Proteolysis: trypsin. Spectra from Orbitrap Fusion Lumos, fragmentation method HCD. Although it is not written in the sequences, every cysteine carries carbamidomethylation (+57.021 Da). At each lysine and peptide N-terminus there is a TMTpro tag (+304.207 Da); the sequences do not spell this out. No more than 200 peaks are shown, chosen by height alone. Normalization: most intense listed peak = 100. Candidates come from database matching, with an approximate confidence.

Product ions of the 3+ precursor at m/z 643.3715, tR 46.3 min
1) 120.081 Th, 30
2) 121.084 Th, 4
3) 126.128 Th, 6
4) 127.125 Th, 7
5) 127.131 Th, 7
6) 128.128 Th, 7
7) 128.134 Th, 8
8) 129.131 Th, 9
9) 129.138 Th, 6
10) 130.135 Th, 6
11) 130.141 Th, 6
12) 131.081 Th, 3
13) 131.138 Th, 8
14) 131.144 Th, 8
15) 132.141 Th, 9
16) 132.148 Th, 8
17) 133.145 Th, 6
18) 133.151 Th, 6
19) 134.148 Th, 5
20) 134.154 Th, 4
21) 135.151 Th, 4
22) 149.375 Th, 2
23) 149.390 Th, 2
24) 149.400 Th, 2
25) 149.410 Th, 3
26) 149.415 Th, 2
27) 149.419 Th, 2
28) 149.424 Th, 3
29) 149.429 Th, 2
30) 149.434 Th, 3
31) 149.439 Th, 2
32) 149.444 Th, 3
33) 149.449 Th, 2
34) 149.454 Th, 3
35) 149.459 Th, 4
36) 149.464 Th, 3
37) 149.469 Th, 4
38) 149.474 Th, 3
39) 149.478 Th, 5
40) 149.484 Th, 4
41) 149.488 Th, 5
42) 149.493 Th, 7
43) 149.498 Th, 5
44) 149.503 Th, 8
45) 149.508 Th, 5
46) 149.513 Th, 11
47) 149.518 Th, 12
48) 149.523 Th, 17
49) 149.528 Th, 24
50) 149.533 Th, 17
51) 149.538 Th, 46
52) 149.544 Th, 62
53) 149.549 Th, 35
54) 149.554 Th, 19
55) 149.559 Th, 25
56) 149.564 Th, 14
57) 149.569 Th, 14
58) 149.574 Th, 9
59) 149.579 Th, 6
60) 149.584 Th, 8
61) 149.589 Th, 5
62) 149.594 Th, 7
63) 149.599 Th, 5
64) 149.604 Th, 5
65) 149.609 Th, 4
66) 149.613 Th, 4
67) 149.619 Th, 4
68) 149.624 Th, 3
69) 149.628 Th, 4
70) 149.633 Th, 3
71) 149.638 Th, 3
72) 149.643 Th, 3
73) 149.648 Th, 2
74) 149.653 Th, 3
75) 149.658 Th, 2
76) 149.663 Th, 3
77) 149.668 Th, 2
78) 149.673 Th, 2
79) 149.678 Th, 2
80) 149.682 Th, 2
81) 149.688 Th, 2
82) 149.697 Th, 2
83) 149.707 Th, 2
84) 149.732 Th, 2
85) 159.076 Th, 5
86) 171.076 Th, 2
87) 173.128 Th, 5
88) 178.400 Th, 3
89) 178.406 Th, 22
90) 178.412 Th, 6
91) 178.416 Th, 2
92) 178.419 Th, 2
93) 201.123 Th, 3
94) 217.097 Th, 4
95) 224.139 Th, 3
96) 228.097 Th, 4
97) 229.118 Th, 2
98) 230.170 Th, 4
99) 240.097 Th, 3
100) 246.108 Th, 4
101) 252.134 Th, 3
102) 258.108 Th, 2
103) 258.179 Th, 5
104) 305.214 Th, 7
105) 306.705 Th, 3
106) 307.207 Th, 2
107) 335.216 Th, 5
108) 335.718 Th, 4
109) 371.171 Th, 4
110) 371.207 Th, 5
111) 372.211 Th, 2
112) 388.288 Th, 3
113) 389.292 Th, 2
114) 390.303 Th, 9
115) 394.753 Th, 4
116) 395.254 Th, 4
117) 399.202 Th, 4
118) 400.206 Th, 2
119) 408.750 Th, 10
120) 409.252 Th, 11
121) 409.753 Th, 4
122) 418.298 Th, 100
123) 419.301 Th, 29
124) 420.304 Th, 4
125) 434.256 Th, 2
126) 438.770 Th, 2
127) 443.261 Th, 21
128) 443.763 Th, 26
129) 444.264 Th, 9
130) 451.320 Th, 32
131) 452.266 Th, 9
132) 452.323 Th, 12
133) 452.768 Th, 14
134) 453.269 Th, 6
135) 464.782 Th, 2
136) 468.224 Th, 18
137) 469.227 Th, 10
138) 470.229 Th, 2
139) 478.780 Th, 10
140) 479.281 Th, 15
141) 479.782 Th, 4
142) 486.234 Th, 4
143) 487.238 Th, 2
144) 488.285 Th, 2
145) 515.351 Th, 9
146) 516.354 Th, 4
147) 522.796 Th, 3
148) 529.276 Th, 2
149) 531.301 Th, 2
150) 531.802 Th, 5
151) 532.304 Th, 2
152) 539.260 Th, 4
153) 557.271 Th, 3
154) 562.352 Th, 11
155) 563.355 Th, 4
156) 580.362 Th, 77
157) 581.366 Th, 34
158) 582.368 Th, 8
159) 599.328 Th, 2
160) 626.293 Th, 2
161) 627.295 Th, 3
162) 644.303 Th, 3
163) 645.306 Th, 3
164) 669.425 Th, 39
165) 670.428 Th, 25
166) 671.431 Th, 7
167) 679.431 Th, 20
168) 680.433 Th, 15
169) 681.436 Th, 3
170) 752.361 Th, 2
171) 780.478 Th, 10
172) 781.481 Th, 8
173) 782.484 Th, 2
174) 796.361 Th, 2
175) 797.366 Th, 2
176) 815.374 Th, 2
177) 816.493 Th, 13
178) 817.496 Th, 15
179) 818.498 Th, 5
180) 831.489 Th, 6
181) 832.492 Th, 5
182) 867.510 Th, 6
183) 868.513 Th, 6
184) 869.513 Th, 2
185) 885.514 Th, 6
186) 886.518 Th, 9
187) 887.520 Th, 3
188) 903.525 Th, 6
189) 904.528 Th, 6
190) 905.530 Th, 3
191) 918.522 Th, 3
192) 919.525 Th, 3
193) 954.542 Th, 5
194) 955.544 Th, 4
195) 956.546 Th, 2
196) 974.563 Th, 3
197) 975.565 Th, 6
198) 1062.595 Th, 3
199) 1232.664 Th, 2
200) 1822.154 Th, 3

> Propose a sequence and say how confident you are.
LPPGFSASSTVEK
Posterior probability: 0.99

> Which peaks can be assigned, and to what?
120.081 = F immonium, 121.084 = F immonium 13C, 126.128 = reporter ion, 127.125 = reporter ion, 127.131 = reporter ion, 128.128 = reporter ion, 128.134 = reporter ion, 129.131 = reporter ion, 129.138 = reporter ion, 130.135 = reporter ion, 130.141 = reporter ion, 131.138 = reporter ion, 131.144 = reporter ion, 132.141 = reporter ion, 132.148 = reporter ion, 133.145 = reporter ion, 133.151 = reporter ion, 134.148 = reporter ion, 134.154 = reporter ion, 135.151 = reporter ion, 228.097 = internal-SAS-H2O, 246.108 = internal-SAS, 252.134 = internal-PPG, 305.214 = intact tag, 390.303 = a1+, 399.202 = internal-PPGF, 400.206 = internal-PPGF 13C, 418.298 = b1+, 419.301 = b1+ 13C, 420.304 = b1+ 13C2, 434.256 = y5++, 451.320 = y1+, 452.323 = y1+ 13C, 486.234 = internal-PPGFS, 487.238 = internal-PPGFS 13C, 515.351 = b2+, 516.354 = b2+ 13C, 557.271 = internal-PPGFSA, 562.352 = y2-H2O+, 563.355 = y2-H2O+ 13C, 580.362 = y2+, 581.366 = y2+ 13C, 582.368 = y2+ 13C2, 669.425 = b4+, 670.428 = b4+ 13C, 671.431 = b4+ 13C2, 679.431 = y3+, 680.433 = y3+ 13C, 681.436 = y3+ 13C2, 780.478 = y4+, 781.481 = y4+ 13C, 782.484 = y4+ 13C2, 816.493 = b5+, 867.510 = y5+, 868.513 = y5+ 13C, 869.513 = y5+ 13C2, 885.514 = b6-H2O+, 903.525 = b6+, 904.528 = b6+ 13C, 905.530 = b6+ 13C2, 954.542 = y6+, 955.544 = y6+ 13C, 956.546 = y6+ 13C2, 974.563 = b7+

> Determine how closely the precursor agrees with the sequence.
+0.8 ppm, based on a calculated m/z of 643.3710.

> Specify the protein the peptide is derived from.
Nuclear pore complex protein Nup155 (NUP155, O75694), residues 392 to 404.

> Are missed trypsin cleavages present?
No, none.

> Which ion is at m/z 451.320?
m/z 451.320 is labelled y1+, which refers to the last residue (K), charge 1+.